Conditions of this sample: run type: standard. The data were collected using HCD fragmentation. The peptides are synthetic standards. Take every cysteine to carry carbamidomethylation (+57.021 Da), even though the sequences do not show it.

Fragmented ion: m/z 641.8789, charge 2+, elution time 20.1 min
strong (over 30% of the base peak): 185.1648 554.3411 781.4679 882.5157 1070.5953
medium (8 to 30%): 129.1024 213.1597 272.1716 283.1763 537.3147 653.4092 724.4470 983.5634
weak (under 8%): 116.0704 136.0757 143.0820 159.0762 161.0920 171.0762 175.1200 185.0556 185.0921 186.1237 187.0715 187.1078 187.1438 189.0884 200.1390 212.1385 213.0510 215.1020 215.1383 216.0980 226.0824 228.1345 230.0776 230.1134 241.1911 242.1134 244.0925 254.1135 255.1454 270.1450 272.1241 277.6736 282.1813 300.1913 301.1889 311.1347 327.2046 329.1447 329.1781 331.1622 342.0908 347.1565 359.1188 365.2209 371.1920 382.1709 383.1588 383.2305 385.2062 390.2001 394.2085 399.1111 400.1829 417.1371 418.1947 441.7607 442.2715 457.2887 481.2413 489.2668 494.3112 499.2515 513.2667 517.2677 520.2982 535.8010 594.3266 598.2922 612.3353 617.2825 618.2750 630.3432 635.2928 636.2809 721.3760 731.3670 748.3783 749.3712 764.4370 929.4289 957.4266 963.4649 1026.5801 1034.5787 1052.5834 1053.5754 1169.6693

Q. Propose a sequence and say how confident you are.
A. LVSTTGAVPGKPR [firm, 99%]

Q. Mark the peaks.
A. internal TG (159.0762) | internal ST-CO (161.0920) | internal ST-H2O (171.0762) | y(1) (175.1200) | a(2) (185.1648) | internal GK (186.1237) | internal VS (187.1078) | internal ST (189.0884) | b(2) (213.1597) | internal GAV (228.1345) | internal TGA (230.1134) | y(2)-NH3 (255.1454) | y(2) (272.1716) | b(3)-H2O (282.1813) | internal PGK (283.1763) | b(3) (300.1913) | y(6)++ (327.2046) | internal TTGA (331.1622) | internal STTG (347.1565) | b(4)-H2O (383.2305) | y(9)++ (441.7607) | y(4) (457.2887) | y(11)++ (535.8010) | y(5)-NH3 (537.3147) | y(5) (554.3411) | b(7)-H2O (612.3353) | b(7) (630.3432) | y(6) (653.4092) | y(7) (724.4470) | y(8)-NH3 (764.4370) | y(8) (781.4679) | y(9) (882.5157) | y(10) (983.5634) | y(11)-H2O (1052.5834) | y(11)-NH3 (1053.5754) | y(11) (1070.5953) | y(12) (1169.6693)

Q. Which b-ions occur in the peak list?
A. b2, b3 and b7.

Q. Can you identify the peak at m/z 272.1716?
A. m/z 272.1716: y(2), the last 2 residues (PR), charge 1+.